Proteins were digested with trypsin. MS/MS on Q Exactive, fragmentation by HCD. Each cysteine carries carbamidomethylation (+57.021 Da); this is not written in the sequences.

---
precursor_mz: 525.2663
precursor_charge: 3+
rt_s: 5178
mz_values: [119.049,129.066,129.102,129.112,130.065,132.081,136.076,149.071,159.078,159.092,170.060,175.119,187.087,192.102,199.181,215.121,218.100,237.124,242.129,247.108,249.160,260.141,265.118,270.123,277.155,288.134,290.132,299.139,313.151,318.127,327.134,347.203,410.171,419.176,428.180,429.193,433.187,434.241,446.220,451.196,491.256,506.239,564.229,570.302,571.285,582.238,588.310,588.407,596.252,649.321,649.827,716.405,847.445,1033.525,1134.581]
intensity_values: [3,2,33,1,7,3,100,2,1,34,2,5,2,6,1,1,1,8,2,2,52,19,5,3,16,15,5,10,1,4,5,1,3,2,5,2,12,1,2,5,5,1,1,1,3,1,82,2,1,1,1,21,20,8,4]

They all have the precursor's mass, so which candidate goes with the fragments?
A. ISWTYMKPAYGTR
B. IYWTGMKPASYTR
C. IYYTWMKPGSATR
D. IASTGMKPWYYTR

C
The matched b and y ions number 2 for A, 4 for B, 11 for C and 2 for D.

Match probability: 0.99
Annotated peaks:
- 136.076: Imm-Y
- 588.310: y6
- 249.160: a2
- 159.092: Imm-W
- 716.405: y7
- 847.445: y8
- 260.141: int(MK)
- 277.155: b2
- 288.134: int(TW)
- 433.187: int(YTW-H2O)
- 299.139: int(YY-CO)
- 237.124: y5-H2O 2+
- 1033.525: y9
- 451.196: int(YTW)
- 491.256: y5
- 327.134: int(YY)
- 290.132: int(WM-CO)
- 428.180: int(YYT)
- 175.119: y1
- 265.118: int(YT)
- 1134.581: y10
- 318.127: int(WM)
- 571.285: y6-NH3
- 410.171: int(YYT-H2O)
- 270.123: int(TW-H2O)
- 247.108: int(YT-H2O)
- 419.176: int(TWM)
- 446.220: int(WMK)
- 159.078: int(SA)
- 649.827: y11 2+ M+1
- 649.321: y11 2+
- 129.112: Imm-R
- 570.302: y6-H2O
- 434.241: y4
- 347.203: y3
- 582.238: int(YTWM)
- 313.151: int(PGSA)